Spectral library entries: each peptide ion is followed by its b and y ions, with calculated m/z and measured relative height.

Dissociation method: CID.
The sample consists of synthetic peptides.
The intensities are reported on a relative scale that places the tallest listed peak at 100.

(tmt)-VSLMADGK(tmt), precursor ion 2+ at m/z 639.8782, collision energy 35
329.239 16 b1
376.276 4 y1
416.271 16 b2
432.247 6 y6 2+
433.297 100 y2
529.355 20 b3
548.324 12 y3
619.361 19 y4
660.395 17 b4
731.432 11 b5
750.402 22 y5
846.459 83 b6
863.486 10 y6
903.481 2 b7
950.518 35 y7

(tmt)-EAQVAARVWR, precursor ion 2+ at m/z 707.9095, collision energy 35
344.206 2 y5 2+
359.213 17 b1
361.198 6 y2
430.250 12 b2
460.267 10 y3
478.280 11 b7 2+
493.288 2 y8 2+
527.814 8 b8 2+
528.807 100 y9 2+
558.308 16 b3
616.368 5 y4
620.854 18 b9 2+
657.377 20 b4
687.405 39 y5
728.414 8 b5
758.442 8 y6
799.451 7 b6
857.510 3 y7
955.552 8 b7
985.569 6 y8
1054.621 4 b8
1056.606 22 y9
1240.700 35 b9

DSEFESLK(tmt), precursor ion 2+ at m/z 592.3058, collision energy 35
332.109 5 b3
376.276 100 y1
426.755 3 y5 2+
479.177 12 b4
489.360 19 y2
491.276 8 y6 2+
534.792 3 y7 2+
576.392 41 y3
608.220 19 b5
695.252 14 b6
705.434 20 y4
808.336 39 b7
852.503 12 y5

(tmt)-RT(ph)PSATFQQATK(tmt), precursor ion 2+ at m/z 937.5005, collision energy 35
376.276 6 y1
386.271 5 b1
477.323 6 y2
548.361 6 y3
567.285 2 b2
664.338 1 b3
676.419 5 y4
749.866 3 b11 2+
751.370 2 b4
804.478 8 y5
822.407 7 b5
951.546 6 y6
1052.594 15 y7
1070.523 2 b7
1123.631 14 y8
1198.582 3 b8
1210.663 1 y9
1307.716 100 y10
1326.641 2 b9
1397.678 3 b10
1488.730 2 y11
1498.725 2 b11

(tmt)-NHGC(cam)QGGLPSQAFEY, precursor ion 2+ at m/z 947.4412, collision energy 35
344.213 1 b1
470.716 4 b7 2+
481.272 4 b2
527.258 6 b8 2+
538.294 1 b3
619.301 2 b10 2+
657.288 2 y5
683.330 16 b11 2+
698.324 3 b4
718.849 43 b12 2+
792.383 23 b13 2+
826.383 9 b5
841.373 44 y7
856.904 67 b14 2+
883.404 6 b6
1053.510 100 b8
1068.500 3 y10
1150.562 2 b9
1237.594 3 b10
1365.653 4 b11
1413.610 2 y13
1436.690 3 b12
1550.669 1 y14

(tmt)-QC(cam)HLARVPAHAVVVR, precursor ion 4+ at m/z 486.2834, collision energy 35
175.119 5 y1
274.187 2 y2
328.163 6 b3 2+
340.714 8 y6 2+
358.229 2 b1
365.541 2 b7 3+
373.256 13 y3
376.232 5 y7 2+
384.705 4 b4 2+
392.244 1 y11 3+
397.892 2 b8 3+
420.223 2 b5 2+
421.571 5 b9 3+
424.759 2 y8 2+
467.257 37 b10 3+
472.324 34 y4
474.293 16 y9 2+
475.625 13 y13 3+
490.936 11 b11 3+
498.274 3 b6 2+
518.259 5 b2
523.959 13 b12 3+
528.968 2 y14 3+
543.361 37 y5
547.808 6 b7 2+
552.343 3 y10 2+
556.982 5 b13 3+
587.862 7 y11 2+
590.005 9 b14 3+
596.335 13 b8 2+
631.853 100 b9 2+
644.404 10 y12 2+
655.318 4 b3
680.420 2 y6
700.383 11 b10 2+
735.901 1 b11 2+

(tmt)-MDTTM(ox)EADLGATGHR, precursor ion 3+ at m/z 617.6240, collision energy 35
175.119 1 y1
185.103 2 y3 2+
235.627 1 y4 2+
271.146 1 y5 2+
299.656 5 y6 2+
312.178 6 y2
356.198 13 y7 2+
361.211 6 b1
369.199 11 y3
449.230 6 y9 2+
470.247 21 y4
476.238 7 b2
541.284 22 y5
577.285 12 b3
587.269 13 y11 2+
598.306 100 y6
637.793 1 y12 2+
678.333 30 b4
688.317 6 y13 2+
711.390 19 y7
745.831 3 y14 2+
825.368 22 b5
826.417 38 y8
838.877 8 b14 2+
897.454 8 y9
954.411 8 b6
1025.448 4 b7
1026.496 6 y10
1140.475 21 b8
1253.559 2 b9

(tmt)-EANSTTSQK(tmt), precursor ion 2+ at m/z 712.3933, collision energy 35
359.213 88 b1
376.276 59 y1
430.250 45 b2
440.750 3 y6 2+
497.772 3 y7 2+
504.334 25 y2
544.293 69 b3
591.366 62 y3
631.325 36 b4
692.414 81 y4
732.373 22 b5
793.462 48 y5
833.420 27 b6
880.494 58 y6
920.452 22 b7
994.537 77 y7
1048.511 45 b8
1065.574 100 y8

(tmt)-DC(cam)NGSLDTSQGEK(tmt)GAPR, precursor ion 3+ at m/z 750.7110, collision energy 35
272.172 3 y2
345.197 9 b1
379.248 17 y5 2+
400.230 3 y4
472.280 7 y7 2+
505.228 2 b2
536.309 3 y8 2+
579.825 5 y9 2+
619.271 6 b3
630.349 100 y10 2+
676.292 4 b4
687.862 10 y11 2+
744.404 27 y12 2+
757.488 3 y5
763.324 6 b5
787.920 3 y13 2+
816.431 10 y14 2+
873.453 5 y15 2+
876.408 4 b6
925.951 7 b13 2+
943.552 5 y7
953.468 23 y16 2+
954.462 9 b14 2+
989.981 27 b15 2+
991.435 69 b7
1038.507 23 b16 2+
1071.611 1 y8
1092.483 1 b8
1158.643 3 y9
1179.515 2 b9
1259.691 3 y10
1493.638 4 b12

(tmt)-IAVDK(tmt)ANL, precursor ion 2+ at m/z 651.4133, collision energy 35
343.254 24 b1
414.291 19 b2
493.326 21 b5 2+
513.360 12 b3
528.845 26 b6 2+
585.866 100 b7 2+
628.387 76 b4
674.440 60 y4
789.467 17 y5
888.535 17 y6
959.572 50 y7
1056.682 1 b6

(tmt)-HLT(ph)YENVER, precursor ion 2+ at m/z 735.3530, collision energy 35
304.162 3 y2
367.229 14 b1
403.230 4 y3
405.193 1 y6 2+
480.313 16 b2
517.273 27 y4
534.242 2 b6 2+
552.242 1 y8 2+
583.776 3 b7 2+
646.315 13 y5
648.297 3 b8 2+
661.327 4 b3
809.379 100 y6
824.391 2 b4
953.433 12 b5
990.393 4 y7
1067.476 3 b6
1103.477 3 y8
1166.544 3 b7
1295.587 9 b8

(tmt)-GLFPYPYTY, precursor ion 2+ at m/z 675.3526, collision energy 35
283.129 9 y2
400.276 2 b2
543.245 64 y4
547.344 24 b3
644.397 1 b4
803.361 21 y6
807.460 100 b5
950.429 2 y7
1067.576 20 b7
1168.624 4 b8